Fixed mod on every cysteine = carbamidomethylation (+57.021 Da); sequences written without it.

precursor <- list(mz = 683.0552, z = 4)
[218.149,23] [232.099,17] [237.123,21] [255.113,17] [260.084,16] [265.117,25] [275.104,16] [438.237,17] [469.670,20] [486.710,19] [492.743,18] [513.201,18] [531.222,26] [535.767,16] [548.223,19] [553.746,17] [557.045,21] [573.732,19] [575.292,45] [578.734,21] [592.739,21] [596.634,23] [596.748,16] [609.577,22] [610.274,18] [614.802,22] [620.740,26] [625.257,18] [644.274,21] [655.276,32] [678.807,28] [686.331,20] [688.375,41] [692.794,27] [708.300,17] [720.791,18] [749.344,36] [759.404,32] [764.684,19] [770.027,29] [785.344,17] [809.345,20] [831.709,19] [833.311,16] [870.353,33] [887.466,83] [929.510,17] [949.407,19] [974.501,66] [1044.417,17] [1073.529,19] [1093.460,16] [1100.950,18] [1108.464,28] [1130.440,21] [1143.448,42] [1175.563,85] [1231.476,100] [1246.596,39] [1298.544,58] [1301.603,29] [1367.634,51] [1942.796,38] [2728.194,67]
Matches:
- SN(deam)GYANSHASSATYAASNSGAALHGYAK, probability 80%
Observed mass: 2728.192 Da
Peak labels: y2 218.149, y4 438.237, y5 575.292, y6 688.375, y7 759.404, y9 887.466, y10 974.501, y12 1175.563, y13 1246.596, b3 260.084, b13(2+) 625.257, y11-H2O(2+) 535.767, y13-H2O(2+) 614.802, b12-H2O 1130.440, b13-H2O 1231.476, precursor-NH3(4+) 678.807

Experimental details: Protein digestion was performed with trypsin. Data were collected on timsTOF Pro.